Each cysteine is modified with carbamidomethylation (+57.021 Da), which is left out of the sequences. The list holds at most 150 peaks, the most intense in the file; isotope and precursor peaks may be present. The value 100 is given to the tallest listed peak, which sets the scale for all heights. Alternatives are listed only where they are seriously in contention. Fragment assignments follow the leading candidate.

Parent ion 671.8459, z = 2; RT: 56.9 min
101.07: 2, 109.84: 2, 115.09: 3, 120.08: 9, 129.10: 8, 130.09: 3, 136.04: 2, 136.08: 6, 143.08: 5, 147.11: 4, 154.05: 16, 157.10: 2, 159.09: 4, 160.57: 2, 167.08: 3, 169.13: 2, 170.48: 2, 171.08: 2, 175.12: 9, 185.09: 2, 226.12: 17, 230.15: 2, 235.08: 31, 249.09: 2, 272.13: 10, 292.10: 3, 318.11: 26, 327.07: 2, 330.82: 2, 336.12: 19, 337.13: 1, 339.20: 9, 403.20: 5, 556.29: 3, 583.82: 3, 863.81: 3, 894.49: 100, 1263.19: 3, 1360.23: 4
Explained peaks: immonium Q 101.07 | immonium F 120.08 | immonium Y 136.08 | b2-CH4SO 171.08 | y1 175.12 | int PQ 226.12 | b2 235.08 | b3-CH4SO 272.13 | b3-H2O 318.11 | b3 336.12 | b3 isotope 337.13 | int LPQ 339.20 | y4 556.29 | y7 894.49
Match: SM(+15.99)TLPQLYAFR
Probability correct: 95%
Mods: oxidation on M2 | Elemental formula: C61H95N15O17S | Matched intensity: 74% | Backbone bonds with an ion: 5 of 10 | Protein: Uncharacterized protein (HMPREF9195_00637, A0AA87NS27) | Position in protein: 468-478 | Neutral mass: 1341.677 Da

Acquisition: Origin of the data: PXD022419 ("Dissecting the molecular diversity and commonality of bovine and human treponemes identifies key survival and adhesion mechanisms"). Sample conditions: material: cell pellet. Proteins were proteolysed with trypsin. Run on Q Exactive.